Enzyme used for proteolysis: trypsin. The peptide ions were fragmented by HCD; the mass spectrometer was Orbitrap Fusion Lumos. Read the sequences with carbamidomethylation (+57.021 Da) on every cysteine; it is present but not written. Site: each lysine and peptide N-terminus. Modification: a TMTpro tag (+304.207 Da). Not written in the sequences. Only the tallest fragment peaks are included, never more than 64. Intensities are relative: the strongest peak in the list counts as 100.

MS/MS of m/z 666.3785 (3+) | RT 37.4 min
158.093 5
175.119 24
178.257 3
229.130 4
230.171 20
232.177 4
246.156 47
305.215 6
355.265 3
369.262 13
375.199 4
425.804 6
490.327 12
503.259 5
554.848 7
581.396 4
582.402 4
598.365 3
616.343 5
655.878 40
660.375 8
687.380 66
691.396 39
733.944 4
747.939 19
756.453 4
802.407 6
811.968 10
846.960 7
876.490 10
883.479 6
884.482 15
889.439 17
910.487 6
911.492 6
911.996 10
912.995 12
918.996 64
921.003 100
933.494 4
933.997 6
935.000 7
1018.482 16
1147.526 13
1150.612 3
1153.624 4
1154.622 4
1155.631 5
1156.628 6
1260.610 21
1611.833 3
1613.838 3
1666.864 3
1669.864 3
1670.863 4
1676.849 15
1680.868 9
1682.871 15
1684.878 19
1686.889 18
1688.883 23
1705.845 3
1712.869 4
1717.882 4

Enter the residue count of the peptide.
The peptide is 12 residues long.

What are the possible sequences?
KLEESDALQEAR
Conf.: very strong

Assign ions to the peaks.
y6 at 687.380, y2 at 246.156, b6²⁺ at 655.878, b7²⁺ at 691.396, y1 at 175.119, y11 at 1260.610, b8²⁺ at 747.939, y8 at 889.439, y9 at 1018.482, y10 at 1147.526, b1²⁺ at 369.262, b3²⁺ at 490.327, b9²⁺ at 811.968, b10²⁺ at 876.490, prec-H2O³⁺ at 660.375, b4²⁺ at 554.848, cleaved tag at 305.215, b2²⁺ at 425.804, y7 at 802.407, y1-NH3 at 158.093, y5 at 616.343, y4 at 503.259, y2-NH3 at 229.130, y3 at 375.199, b5²⁺ at 598.365

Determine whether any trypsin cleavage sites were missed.
1, on the C-terminal side of K1.

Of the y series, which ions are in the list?
y1, y2, y3, y4, y5, y6, y7, y8, y9, y10 and y11.

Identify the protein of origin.
Mitochondrial import inner membrane translocase subunit TIM44 (Timm44, O35857), residues 90 to 101.